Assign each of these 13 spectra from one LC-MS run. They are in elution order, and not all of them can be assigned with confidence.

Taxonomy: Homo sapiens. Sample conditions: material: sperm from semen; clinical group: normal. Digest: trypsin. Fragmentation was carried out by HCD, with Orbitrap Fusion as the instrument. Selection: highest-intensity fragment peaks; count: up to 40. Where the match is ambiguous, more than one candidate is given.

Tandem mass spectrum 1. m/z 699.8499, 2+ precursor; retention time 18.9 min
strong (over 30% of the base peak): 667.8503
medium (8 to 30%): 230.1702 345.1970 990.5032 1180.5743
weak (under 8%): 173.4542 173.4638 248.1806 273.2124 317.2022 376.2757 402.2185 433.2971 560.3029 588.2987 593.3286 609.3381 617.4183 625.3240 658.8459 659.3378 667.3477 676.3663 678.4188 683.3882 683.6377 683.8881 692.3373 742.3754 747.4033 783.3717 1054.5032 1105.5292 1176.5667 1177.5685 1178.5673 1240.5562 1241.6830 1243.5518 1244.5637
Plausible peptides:
- [+229.1629]-N[+0.9840]GWAM[+15.9949]C[+57.0215]GK[+229.1629] 0.90
Matched intensity: 65%
Bond coverage: 7 of 7
Precursor neutral mass: 1397.685 Da
Assigned peaks: 376.28 (y1); 433.30 (y2); 593.33 (y3); 1054.50 (y7); 345.20 (b1); 402.22 (b2); 588.30 (b3); 659.34 (b4); 676.37 (y4-CH4SO); 747.40 (y5-CH4SO); 990.50 (y7-CH4SO); 742.38 (b5-CH4SO); 317.20 (a1); 560.30 (a3); 667.85 (p-CH4SO 2+); 230.17 (cleaved tag)

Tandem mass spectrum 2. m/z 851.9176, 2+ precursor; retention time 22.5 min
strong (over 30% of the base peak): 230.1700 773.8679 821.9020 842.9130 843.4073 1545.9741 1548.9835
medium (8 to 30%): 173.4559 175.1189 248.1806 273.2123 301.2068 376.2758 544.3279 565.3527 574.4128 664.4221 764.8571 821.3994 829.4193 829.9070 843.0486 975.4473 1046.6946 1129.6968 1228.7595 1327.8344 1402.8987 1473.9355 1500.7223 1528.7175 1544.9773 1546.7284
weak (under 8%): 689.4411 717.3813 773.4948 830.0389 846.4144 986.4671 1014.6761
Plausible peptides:
- [+229.1629]-AYLEEEC[+57.0215]PATLR and a sodium ion in place of a proton (+21.982 Da), position not fixed by the fragments 0.40
Precursor neutral mass: 1701.821 Da
Assigned peaks: 175.12 (y1); 717.38 (y6); 846.41 (y7); 975.45 (y8); 301.21 (b1); 986.47 (b6); 1528.72 (b11); 273.21 (a1); 1500.72 (a11); 842.91 (p-H2O 2+); 843.41 (p-NH3 2+); 230.17 (cleaved tag)

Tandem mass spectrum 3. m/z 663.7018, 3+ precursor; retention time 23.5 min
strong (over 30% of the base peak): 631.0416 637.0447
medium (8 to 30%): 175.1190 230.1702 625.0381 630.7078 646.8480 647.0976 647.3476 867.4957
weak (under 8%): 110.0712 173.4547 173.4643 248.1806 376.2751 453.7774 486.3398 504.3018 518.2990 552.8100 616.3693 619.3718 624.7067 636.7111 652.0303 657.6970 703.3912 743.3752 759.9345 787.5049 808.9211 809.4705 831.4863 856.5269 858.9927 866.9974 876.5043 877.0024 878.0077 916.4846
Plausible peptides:
- [+229.1629]-MK[+229.1629]TSES[+79.9663]STILVVR 0.98
Matched intensity: 58%
Bond coverage: 6 of 12
Precursor neutral mass: 1988.084 Da
Assigned peaks: 175.12 (y1); 486.34 (y4); 787.50 (y7); 453.78 (b4 2+); 518.30 (b5 2+); 808.92 (b10 2+); 856.53 (y8-H3PO4); 552.81 (b6-H3PO4 2+); 646.85 (b8-H3PO4 2+); 703.39 (b9-H3PO4 2+); 743.38 (b9-H2O 2+); 759.93 (b10-H3PO4 2+); 809.47 (b11-H3PO4 2+); 631.04 (p-H3PO4 3+); 657.70 (p-H2O 3+); 230.17 (cleaved tag); 647.35 (b8-H3PO4 2+ iso1)

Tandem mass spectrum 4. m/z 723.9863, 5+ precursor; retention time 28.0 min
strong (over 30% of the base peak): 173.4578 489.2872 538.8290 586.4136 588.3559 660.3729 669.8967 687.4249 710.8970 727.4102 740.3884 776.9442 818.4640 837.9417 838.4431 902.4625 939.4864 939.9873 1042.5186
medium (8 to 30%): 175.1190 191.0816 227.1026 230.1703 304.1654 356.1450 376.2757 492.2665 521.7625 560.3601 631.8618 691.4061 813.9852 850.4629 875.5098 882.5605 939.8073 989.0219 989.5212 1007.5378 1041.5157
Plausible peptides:
- [+229.1629]-K[+229.1629]LNFN[+0.9840]GEGEPEELM[+15.9949]VDNWRPAQPLK[+229.1629] 0.90
- [+229.1629]-K[+229.1629]LN[+0.9840]FNGEGEPEELM[+15.9949]VDNWRPAQPLK[+229.1629] 0.05
Matched intensity: 44%
Bond coverage: 12 of 24
Precursor neutral mass: 3614.895 Da
Assigned peaks (top candidate): 376.28 (y1); 586.41 (y3); 882.56 (y6); 669.90 (y9 2+); 727.41 (y10 2+); 776.94 (y11 2+); 850.46 (y12 2+); 538.83 (b5 2+); 631.86 (b7 2+); 660.37 (b8 2+); 837.94 (b11 2+); 902.46 (b12 2+); 818.46 (y12-CH4SO 2+); 356.15 (int EPE); 230.17 (cleaved tag); 838.44 (b11 2+ iso1)

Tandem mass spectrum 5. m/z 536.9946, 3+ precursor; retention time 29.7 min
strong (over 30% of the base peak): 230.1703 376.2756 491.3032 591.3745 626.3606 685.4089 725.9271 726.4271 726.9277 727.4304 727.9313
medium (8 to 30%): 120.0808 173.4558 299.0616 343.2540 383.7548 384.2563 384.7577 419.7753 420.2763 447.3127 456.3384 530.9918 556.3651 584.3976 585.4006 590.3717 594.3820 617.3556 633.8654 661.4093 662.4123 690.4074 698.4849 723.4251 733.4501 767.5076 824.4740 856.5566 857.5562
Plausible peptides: no confident match
Precursor neutral mass: 1607.962 Da

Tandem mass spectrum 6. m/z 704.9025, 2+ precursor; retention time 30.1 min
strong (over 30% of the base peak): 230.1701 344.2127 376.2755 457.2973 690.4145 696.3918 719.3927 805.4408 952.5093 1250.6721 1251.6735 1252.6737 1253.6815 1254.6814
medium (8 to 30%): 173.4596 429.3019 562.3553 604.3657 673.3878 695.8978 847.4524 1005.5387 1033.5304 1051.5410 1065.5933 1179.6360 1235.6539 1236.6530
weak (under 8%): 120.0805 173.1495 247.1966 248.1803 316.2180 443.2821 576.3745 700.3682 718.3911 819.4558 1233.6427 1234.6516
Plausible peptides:
- [+229.1629]-NLFN[+0.9840]QWK[+229.1629] 0.99
Matched intensity: 59%
Bond coverage: 6 of 6
Precursor neutral mass: 1407.790 Da
Assigned peaks: 376.28 (y1); 562.36 (y2); 690.41 (y3); 805.44 (y4); 952.51 (y5); 1065.59 (y6); 344.21 (b1); 457.30 (b2); 604.37 (b3); 719.39 (b4); 847.45 (b5); 1033.53 (b6); 673.39 (y3-NH3); 316.22 (a1); 429.30 (a2); 576.37 (a3); 819.46 (a5); 1005.54 (a6); 695.90 (p-H2O 2+); 696.39 (p-NH3 2+); 120.08 (immonium F); 230.17 (cleaved tag)

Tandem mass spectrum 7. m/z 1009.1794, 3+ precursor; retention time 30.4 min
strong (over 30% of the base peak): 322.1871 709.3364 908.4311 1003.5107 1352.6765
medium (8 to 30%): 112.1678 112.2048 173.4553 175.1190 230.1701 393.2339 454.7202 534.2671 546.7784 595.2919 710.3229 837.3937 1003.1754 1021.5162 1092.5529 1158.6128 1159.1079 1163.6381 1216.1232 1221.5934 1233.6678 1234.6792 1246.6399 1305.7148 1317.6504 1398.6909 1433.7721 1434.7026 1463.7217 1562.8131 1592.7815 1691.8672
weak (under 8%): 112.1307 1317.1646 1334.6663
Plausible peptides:
- [+229.1629]-YSNDGAALAELEEQAASANK[+229.1629]PN[+0.9840]FR 0.98
Matched intensity: 77%
Bond coverage: 16 of 23
Precursor neutral mass: 3024.516 Da
Assigned peaks: 175.12 (y1); 322.19 (y2); 534.27 (y4); 1163.64 (y8); 1234.68 (y9); 1305.71 (y10); 1433.77 (y11); 1562.81 (y12); 1691.87 (y13); 1159.11 (y20 2+); 1317.16 (y23 2+); 393.23 (b1); 709.34 (b4); 837.39 (b6); 908.43 (b7); 1021.52 (b8); 1092.55 (b9); 1221.59 (b10); 1463.72 (b12); 1246.64 (b20 2+); 1352.68 (b22 2+); 1317.65 (b11-NH3); 1003.18 (p-H2O 3+); 1003.51 (p-NH3 3+); 230.17 (cleaved tag)

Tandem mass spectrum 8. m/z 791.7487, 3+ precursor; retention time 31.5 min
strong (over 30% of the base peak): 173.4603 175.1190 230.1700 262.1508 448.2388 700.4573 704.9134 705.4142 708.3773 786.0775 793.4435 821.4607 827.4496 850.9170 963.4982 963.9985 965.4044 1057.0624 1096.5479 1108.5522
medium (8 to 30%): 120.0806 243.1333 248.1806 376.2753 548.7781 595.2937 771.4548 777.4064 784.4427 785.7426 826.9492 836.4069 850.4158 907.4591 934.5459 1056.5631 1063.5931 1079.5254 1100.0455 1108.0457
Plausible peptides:
- [+229.1629]-W[+31.9898]GTDEDK[+229.1629]FTEILC[+57.0215]LR 0.40
Precursor neutral mass: 2372.224 Da
Assigned peaks: 175.12 (y1); 704.91 (y9 2+); 826.95 (y11 2+); 448.24 (b1); 965.40 (b6); 850.42 (b10 2+); 963.50 (b12 2+); 1100.05 (b14 2+); 785.74 (p-H2O 3+); 120.08 (immonium F); 230.17 (cleaved tag); 705.41 (y9 2+ iso1); 786.08 (p-H2O 3+ iso1); 827.45 (y11 2+ iso1); 850.92 (b10 2+ iso1)

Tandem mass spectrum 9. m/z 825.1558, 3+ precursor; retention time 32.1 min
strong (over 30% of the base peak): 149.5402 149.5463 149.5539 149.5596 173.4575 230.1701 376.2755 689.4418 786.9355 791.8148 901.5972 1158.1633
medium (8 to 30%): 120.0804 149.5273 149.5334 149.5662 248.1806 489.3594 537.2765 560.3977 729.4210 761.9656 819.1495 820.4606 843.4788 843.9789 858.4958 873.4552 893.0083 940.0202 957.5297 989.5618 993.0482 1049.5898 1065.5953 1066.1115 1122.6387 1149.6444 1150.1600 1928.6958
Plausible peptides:
- [+229.1629]-SK[+100.0160]QEALK[+229.1629]NDLVEALK[+229.1629] 0.35
Precursor neutral mass: 2472.446 Da
Assigned peaks: 376.28 (y1); 489.36 (y2); 560.40 (y3); 689.44 (y4); 901.60 (y6); 873.46 (b5); 729.42 (b8 2+); 786.94 (b9 2+); 843.48 (b10 2+); 893.01 (b11 2+); 957.53 (b12 2+); 993.05 (b13 2+); 1049.59 (b14 2+); 819.15 (p-H2O 3+); 230.17 (cleaved tag); 843.98 (b10 2+ iso1)

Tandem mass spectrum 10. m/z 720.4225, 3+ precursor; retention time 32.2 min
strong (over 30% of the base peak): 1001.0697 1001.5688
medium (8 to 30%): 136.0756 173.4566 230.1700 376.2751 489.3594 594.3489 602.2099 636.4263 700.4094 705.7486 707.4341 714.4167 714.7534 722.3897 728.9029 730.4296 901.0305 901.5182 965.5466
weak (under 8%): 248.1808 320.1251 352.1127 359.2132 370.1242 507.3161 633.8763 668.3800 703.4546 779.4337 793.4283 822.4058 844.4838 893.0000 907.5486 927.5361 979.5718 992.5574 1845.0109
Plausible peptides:
- [+229.1629]-EILDK[+229.1629]FTEEVVK[+229.1629] + a sodium ion in place of a proton (+21.982 Da) (site open) 0.90
Precursor neutral mass: 2158.246 Da
Assigned peaks: 376.28 (y1); 703.45 (y4); 730.43 (y8 2+); 844.48 (y10 2+); 901.03 (y11 2+); 359.21 (b1); 700.41 (b4); 728.90 (b8 2+); 793.43 (b9 2+); 779.43 (y9-NH3 2+); 714.42 (p-H2O 3+); 714.75 (p-NH3 3+); 230.17 (cleaved tag)

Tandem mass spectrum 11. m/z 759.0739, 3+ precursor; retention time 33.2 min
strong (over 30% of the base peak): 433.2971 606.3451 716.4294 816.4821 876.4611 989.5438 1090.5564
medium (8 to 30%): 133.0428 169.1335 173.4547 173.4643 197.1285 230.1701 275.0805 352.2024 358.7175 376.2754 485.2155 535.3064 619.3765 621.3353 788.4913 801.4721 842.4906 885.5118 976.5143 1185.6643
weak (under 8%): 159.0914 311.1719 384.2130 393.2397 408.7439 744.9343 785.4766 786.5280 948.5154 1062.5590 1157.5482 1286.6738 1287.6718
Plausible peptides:
- [+229.1629]-SAFAPIC[+57.0215]NPVLC[+57.0215]PWGK[+229.1629] 0.99
Matched intensity: 82%
Bond coverage: 11 of 15
Precursor neutral mass: 2274.200 Da
Cleavage: one end was not made by the enzyme
Assigned peaks: 376.28 (y1); 433.30 (y2); 619.38 (y3); 716.43 (y4); 358.72 (y4 2+); 876.46 (y5); 989.54 (y6); 1185.66 (y8); 535.31 (b3); 606.35 (b4); 816.48 (b6); 976.51 (b7); 1090.56 (b8); 1286.67 (b10); 788.49 (a6); 948.52 (a7); 1062.56 (a8); 169.13 (int PV-CO); 197.13 (int PV); 275.08 (int C[+57.0215]N); 311.17 (int NPV); 485.22 (int PIC[+57.0215]N); 133.04 (immonium C(cam)); 159.09 (immonium W); 230.17 (cleaved tag); 1287.67 (b10 iso1)

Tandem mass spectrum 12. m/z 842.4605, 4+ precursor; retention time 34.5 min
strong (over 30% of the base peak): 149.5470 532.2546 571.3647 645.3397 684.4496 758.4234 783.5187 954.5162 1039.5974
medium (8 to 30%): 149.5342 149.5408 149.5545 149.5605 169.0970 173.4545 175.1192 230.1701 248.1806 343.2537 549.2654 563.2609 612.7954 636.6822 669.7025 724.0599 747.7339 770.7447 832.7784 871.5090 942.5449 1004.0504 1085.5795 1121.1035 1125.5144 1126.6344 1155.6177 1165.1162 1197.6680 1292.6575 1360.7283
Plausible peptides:
- [+229.1629]-ARIIDLVPWDDGSTHVYASPAILLPMER isolated at M+2 0.90
Matched intensity: 35%
Bond coverage: 10 of 27
Precursor neutral mass: 3365.813 Da (M+2 peak)
Assigned peaks: 175.12 (y1); 532.25 (y4); 645.34 (y5); 758.42 (y6); 871.51 (y7); 942.54 (y8); 1039.60 (y9); 1126.63 (y10); 1197.67 (y11); 1360.73 (y12); 230.17 (cleaved tag)

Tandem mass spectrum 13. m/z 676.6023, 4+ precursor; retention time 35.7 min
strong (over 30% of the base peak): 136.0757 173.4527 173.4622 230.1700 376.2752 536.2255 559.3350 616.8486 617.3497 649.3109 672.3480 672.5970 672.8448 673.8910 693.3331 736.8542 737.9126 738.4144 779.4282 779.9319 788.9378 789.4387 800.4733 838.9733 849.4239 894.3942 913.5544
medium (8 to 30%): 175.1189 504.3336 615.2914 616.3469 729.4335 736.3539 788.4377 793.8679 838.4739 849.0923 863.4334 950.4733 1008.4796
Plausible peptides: no reliable match
Precursor neutral mass: 2702.380 Da